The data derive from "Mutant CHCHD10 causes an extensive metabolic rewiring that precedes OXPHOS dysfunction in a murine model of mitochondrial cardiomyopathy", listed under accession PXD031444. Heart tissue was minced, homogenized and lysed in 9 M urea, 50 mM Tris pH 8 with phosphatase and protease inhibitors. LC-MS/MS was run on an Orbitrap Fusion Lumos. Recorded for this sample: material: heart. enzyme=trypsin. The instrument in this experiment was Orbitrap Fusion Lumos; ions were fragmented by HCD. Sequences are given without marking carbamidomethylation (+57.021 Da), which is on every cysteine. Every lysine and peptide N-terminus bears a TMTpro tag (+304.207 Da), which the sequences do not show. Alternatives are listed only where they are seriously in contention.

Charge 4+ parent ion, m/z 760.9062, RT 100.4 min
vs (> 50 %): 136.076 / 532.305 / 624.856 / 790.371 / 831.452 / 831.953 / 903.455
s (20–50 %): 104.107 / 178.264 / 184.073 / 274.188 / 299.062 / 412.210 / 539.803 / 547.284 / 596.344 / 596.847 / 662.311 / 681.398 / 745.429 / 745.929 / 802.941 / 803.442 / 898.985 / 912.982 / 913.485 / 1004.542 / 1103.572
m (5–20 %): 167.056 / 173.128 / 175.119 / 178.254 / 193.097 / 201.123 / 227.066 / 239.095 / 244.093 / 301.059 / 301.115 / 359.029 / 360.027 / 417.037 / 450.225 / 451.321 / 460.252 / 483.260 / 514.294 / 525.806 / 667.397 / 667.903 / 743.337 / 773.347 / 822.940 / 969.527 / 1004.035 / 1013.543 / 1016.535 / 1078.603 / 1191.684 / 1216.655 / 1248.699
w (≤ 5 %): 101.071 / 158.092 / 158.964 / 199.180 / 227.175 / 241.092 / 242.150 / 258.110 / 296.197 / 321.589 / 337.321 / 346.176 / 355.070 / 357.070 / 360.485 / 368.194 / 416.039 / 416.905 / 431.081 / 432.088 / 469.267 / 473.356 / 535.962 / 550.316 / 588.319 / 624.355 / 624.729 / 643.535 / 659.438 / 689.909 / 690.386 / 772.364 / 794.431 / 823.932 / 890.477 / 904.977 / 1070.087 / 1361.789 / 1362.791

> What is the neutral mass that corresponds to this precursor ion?
(m/z − 1.00728) × 4 = 3039.596 Da.

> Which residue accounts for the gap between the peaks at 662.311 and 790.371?
The difference is 128.060, which corresponds to glutamine (Q), residue mass 128.059.

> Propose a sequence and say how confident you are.
RNDFQLIGIQDGYLSLLQDSGEVR - 99%

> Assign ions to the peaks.
101.071 (Q immonium); 136.076 (Y immonium); 158.092 (y1-NH3); 173.128 (int(LS-CO)); 175.119 (y1); 199.180 (int(LI-CO)); 201.123 (int(LS)); 227.175 (int(LI)); 242.150 (int(QL)); 244.093 (int(QD)); 274.188 (y2); 301.115 (int(QDG)); 460.252 (y4); 483.260 (b5^2+); 539.803 (b6^2+); 547.284 (y5); 596.344 (b7^2+); 596.847 (b7^2+ isotope); 624.856 (b8^2+); 662.311 (y6); 681.398 (b9^2+); 690.386 (b3); 745.429 (b10^2+); 745.929 (b10^2+ isotope); 772.364 (y7-H2O); 773.347 (y7-NH3); 790.371 (y7); 794.431 (b11-NH3^2+); 802.941 (b11^2+); 803.442 (b11^2+ isotope); 822.940 (b12-NH3^2+); 831.452 (b12^2+); 831.953 (b12^2+ isotope); 903.455 (y8); 912.982 (b13^2+); 913.485 (b13^2+ isotope); 969.527 (b14^2+); 1004.035 (b15-H2O^2+); 1004.542 (b15-H2O^2+ isotope); 1016.535 (y9); 1078.603 (b6); 1103.572 (y10); 1191.684 (b7); 1216.655 (y11); 1248.699 (b8); 1361.789 (b9); 1362.791 (b9 isotope)

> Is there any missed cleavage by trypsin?
1, after R1.